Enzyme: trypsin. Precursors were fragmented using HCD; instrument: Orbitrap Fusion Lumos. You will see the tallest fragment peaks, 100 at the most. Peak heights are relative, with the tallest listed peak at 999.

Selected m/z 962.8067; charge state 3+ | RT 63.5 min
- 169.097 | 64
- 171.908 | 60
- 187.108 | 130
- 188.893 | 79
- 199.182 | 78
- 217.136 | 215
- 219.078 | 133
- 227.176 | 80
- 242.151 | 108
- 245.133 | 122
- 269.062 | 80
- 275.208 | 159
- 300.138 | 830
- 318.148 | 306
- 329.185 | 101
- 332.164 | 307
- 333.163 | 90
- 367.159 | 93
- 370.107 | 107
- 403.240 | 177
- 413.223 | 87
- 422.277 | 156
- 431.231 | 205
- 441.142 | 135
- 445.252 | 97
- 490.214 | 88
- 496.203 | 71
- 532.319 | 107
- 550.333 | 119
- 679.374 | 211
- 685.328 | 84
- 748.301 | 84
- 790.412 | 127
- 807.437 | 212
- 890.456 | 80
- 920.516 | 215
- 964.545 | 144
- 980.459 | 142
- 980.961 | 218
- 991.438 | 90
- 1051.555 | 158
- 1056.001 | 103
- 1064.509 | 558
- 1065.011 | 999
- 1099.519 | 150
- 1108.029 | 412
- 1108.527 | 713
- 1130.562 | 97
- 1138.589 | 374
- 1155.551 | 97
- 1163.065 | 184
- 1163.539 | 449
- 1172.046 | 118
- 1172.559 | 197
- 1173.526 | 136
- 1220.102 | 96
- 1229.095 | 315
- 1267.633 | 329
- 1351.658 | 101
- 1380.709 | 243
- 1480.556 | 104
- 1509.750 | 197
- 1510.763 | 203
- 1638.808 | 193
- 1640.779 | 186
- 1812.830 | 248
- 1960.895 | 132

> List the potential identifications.
VSMILQSPAFC[Propionamide]EELESMIQEQFKK [0.90]

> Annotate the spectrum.
m/z 169.097: b2-18
m/z 187.108: b2
m/z 199.182: internal IL-28
m/z 217.136: internal MI-28
m/z 219.078: internal SM
m/z 227.176: internal IL
m/z 242.151: internal LQ
m/z 245.133: internal MI
m/z 275.208: y2
m/z 300.138: b3-18
m/z 318.148: b3
m/z 332.164: internal SMI
m/z 413.223: b4-18
m/z 422.277: y3
m/z 431.231: b4
m/z 490.214: internal PAFC[Propionamide]
m/z 532.319: y4-18
m/z 550.333: y4
m/z 679.374: y5
m/z 790.412: y6-17
m/z 807.437: y6
m/z 920.516: y7
m/z 980.459: y15^2+
m/z 980.961: y15^2+ 13C
m/z 1051.555: y8
m/z 1056.001: y17-17^2+
m/z 1064.509: y17^2+
m/z 1065.011: y17^2+ 13C
m/z 1099.519: y18-17^2+
m/z 1108.029: y18^2+
m/z 1108.527: y18^2+ 13C
m/z 1138.589: y9
m/z 1163.065: y19-18^2+
m/z 1163.539: y19-17^2+
m/z 1172.046: y19^2+
m/z 1267.633: y10
m/z 1380.709: y11
m/z 1509.750: y12
m/z 1510.763: y12 13C
m/z 1638.808: y13
m/z 1812.830: y14

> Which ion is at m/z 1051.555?
m/z: 1051.555 | Ion: y8 | Description: the last 8 residues (MIQEQFKK), charge 1+

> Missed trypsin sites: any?
Count: 1. Location: after K23.